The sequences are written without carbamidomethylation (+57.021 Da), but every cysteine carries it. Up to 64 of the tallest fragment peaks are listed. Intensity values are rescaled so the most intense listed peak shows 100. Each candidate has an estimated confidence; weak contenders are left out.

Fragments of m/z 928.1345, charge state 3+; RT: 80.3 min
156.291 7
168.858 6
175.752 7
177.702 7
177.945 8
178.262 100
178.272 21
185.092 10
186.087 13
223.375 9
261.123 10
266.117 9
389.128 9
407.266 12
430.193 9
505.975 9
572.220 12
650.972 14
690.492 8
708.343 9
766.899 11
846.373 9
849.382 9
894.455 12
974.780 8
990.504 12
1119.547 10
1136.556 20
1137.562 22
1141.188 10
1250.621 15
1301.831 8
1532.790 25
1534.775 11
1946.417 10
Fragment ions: 407.266 is y3 | 894.455 is y7 | 1136.556 is y9 | 1532.790 is y13 | 766.899 is y13++ | 186.087 is b2 | 1137.562 is y9 M+1
Possible peptides:
- GQLTTDQVFPYPSVLNQEQTEFLK (prob. 90%)
Chemical formula: C126H192N30O41 | Precursor error: -1.6 ppm | Bonds covered: 5 of 23 | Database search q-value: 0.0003 | Protein match: Very long-chain specific acyl-CoA dehydrogenase, mitochondrial (ACADVL, A0A096P2M9) | Residues: 80-103 | Neutral mass: 2781.382 Da

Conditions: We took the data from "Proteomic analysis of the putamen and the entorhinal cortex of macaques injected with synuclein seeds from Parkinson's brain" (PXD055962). The sample: organism: Papio (baboon). The protease here was trypsin. Acquisition details: instrument Orbitrap Fusion Lumos, fragmentation HCD.